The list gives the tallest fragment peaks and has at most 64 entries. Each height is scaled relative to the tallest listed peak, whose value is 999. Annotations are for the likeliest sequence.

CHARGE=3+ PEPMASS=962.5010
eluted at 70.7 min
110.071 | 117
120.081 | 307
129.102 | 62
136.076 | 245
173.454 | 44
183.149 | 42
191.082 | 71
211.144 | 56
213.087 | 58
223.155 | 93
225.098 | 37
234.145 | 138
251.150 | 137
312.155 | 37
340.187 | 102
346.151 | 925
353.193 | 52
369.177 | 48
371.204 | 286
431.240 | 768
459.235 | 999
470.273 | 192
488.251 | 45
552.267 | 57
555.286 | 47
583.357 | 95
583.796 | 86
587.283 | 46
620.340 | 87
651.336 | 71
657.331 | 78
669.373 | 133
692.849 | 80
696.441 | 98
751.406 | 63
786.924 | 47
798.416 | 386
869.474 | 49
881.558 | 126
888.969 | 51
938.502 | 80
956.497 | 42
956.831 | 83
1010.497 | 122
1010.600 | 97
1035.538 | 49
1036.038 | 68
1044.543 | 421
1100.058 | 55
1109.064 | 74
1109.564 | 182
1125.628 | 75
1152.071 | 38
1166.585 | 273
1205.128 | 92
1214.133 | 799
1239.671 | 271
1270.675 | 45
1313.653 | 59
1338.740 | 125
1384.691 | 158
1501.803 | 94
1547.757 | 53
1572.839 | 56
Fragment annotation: 234.145 is y(2) +SK | 371.204 is y(3) +H | 470.273 is y(4) +V | 583.357 is y(5) +I | 696.441 is y(6) +L | 881.558 is y(8) +GK | 1010.600 is y(9) +E | 1125.628 is y(10) +D | 1239.671 is y(11) +N | 620.340 is y(11)++ | 1338.740 is y(12) +V | 1501.803 is y(13) +Y | 751.406 is y(13)++ | 1572.839 is y(14) +A | 786.924 is y(14)++ | 888.969 is y(16)++ +GF | 938.502 is y(17)++ +V | 1044.543 is y(19)++ +PD | 1109.064 is y(20)++ +E | 1214.133 is y(22)++ +PL | 1270.675 is y(23)++ +L | 346.151 is b(3) +(-17.03)-QPH | 459.235 is b(4) +L | 669.373 is b(6) +PL | 798.416 is b(7) +E | 1010.497 is b(9) +PD | 1109.564 is b(10) +V | 555.286 is b(10)++ | 1166.585 is b(11) +G | 583.796 is b(11)++ | 1313.653 is b(12) +F | 657.331 is b(12)++ | 1384.691 is b(13) +A | 692.849 is b(13)++ | 1547.757 is b(14) +Y | 1152.071 is b(21)++ | 129.102 is y(1)-H2O | 353.193 is y(3)-H2O | 1035.538 is y(19)-H2O++ | 1036.038 is y(19)-NH3++ | 1100.058 is y(20)-H2O++ | 1205.128 is y(22)-H2O++ | 191.082 is b(2)-H2O | 431.240 is a(4) | 956.497 is precursor-H2O+++ | 956.831 is precursor-NH3+++ | 183.149 is int(LP-CO) | 211.144 is int(LP) | 213.087 is int(PD) | 223.155 is int(HL-CO) | 225.098 is int(HS) | 251.150 is int(HL) | 312.155 is int(PDV) | 340.187 is int(PLE) | 369.177 is int(PDVG) | 552.267 is int(PLEPD) | 587.283 is int(PDVGFA) | 651.336 is int(PLEPDV) | 110.071 is imm H | 120.081 is imm F | 136.076 is imm Y
Assignment: (-17.03)-QPHLPLEPDVGFAYVNDEGKLIVHSK
Probability: 0.99
Lower-ranked matches: nothing close
Modified residues: cyclisation to pyroglutamate on the N-terminus
Elemental formula: C133H201N33O39
Monoisotopic mass: 2884.4759 Da
Intensity explained: 99%
Backbone bonds with an ion: 19 of 25
Protein match: Aldehyde oxidoreductase (SMUL_2101, A0AA86AMD8)
Position in protein: 362-387
Species: Sulfurospirillum multivorans
Observed mass: 2884.481 Da
Order not shown by the fragments: Q1-H3, P5-L6, P8-D9, G19-K20, S25-K26

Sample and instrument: The study's record names Sulfurospirillum multivorans and Sulfurospirillum cavolei NBRC 109482. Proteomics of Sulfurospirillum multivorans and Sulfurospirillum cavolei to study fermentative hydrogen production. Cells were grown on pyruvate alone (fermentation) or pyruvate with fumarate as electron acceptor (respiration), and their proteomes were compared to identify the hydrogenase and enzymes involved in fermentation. Conditions of this sample: material: cells; extract: crude extract, short SDS gel cleanup. Digestion enzyme: trypsin. The mass spectrometer used was Orbitrap Fusion, with HCD as the fragmentation method.